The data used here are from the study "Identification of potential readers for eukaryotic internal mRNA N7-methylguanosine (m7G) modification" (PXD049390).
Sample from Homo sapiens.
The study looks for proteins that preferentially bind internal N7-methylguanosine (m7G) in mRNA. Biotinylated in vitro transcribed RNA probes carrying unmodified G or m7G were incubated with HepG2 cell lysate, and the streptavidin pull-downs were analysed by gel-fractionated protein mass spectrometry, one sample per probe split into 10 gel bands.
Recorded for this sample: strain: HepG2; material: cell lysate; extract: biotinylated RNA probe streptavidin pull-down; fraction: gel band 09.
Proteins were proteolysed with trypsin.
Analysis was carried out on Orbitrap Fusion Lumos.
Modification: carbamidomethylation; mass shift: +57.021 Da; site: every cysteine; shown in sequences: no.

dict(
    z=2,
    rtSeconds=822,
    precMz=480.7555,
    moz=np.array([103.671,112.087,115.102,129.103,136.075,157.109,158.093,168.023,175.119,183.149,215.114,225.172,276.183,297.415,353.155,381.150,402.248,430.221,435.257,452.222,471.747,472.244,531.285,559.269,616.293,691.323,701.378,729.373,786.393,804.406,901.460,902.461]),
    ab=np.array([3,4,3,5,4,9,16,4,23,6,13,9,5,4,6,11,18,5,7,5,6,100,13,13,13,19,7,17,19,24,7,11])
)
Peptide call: RICEGLGR
Confidence in the match: 99%
Other candidates: none
Modifications: only the fixed ones
Chemical formula: C38H69N15O12S
Error: -0.7 ppm
Explained intensity: 78%
Bonds covered: 7 of 7
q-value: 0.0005
Protein: Tumor necrosis factor alpha-induced protein 8-like protein 1 (TNFAIP8L1, Q8WVP5)
Species: Homo sapiens
Neutral mass: 959.496 Da
Stretches of unproven order: none
Peak assignments: 112.09 [immonium R-NH3], 157.11 [y1-H2O], 158.09 [y1-NH3], 175.12 [y1], 215.11 [y2-NH3], 402.25 [y4], 430.22 [b3], 471.75 [parent-H2O++], 472.24 [parent-NH3++], 531.29 [y5], 559.27 [b4], 616.29 [b5], 691.32 [y6], 701.38 [a6], 729.37 [b6], 786.39 [b7], 804.41 [y7]